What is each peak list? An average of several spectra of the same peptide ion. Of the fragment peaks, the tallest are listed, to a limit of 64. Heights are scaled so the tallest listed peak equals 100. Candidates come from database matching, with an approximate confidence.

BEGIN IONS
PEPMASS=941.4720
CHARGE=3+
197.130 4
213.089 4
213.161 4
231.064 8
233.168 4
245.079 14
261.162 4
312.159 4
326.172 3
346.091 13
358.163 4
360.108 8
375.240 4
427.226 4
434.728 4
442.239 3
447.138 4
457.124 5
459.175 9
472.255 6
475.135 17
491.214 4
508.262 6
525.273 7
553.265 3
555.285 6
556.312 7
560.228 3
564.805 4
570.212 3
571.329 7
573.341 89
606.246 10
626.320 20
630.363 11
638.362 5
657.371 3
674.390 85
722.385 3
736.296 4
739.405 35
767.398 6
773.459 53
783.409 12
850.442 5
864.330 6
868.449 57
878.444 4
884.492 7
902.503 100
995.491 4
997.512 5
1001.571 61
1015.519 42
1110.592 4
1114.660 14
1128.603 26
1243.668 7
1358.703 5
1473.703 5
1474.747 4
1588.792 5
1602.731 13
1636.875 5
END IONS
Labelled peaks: 375.240 (y3+); 573.341 (y5+); 674.390 (y6+); 773.459 (y7+); 902.503 (y8+); 1001.571 (y9+); 1114.660 (y10+); 1358.703 (y12+); 1588.792 (y14+); 491.214 (b4+); 556.312 (y5-NH3+); 657.371 (y6-NH3+); 884.492 (y8-H2O+); 427.226 (b4-CH4SO+); 555.285 (b5-CH4SO+); 213.161 (internal LV); 231.064 (internal DD); 233.168 (internal FI-CO); 245.079 (internal DE); 261.162 (internal FI); 346.091 (internal DDD); 358.163 (internal DEL); 360.108 (internal DDE); 459.175 (internal IDDD); 475.135 (internal DDDE)
ID: M[+15.9949]TLEQA[+42.0470]LEFIDDDELVEVTPTSIR
Confidence: very strong
Competing matches: -
Modified residues: oxidation on M1 and trimethylation on A6 | Theoretical neutral mass: 2821.3943 Da | Matched intensity: 59% | Cleavages seen: 10 of 23 | From protein: Large ribosomal subunit assembly factor BipA (bipA, P0DTT0) | Location: 563-586 | Stretches of unproven order: M1-E4, Q5-I10, D13-E14, P20-T21, S22-R24

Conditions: The specimen is from Escherichia coli. Fragmented using HCD.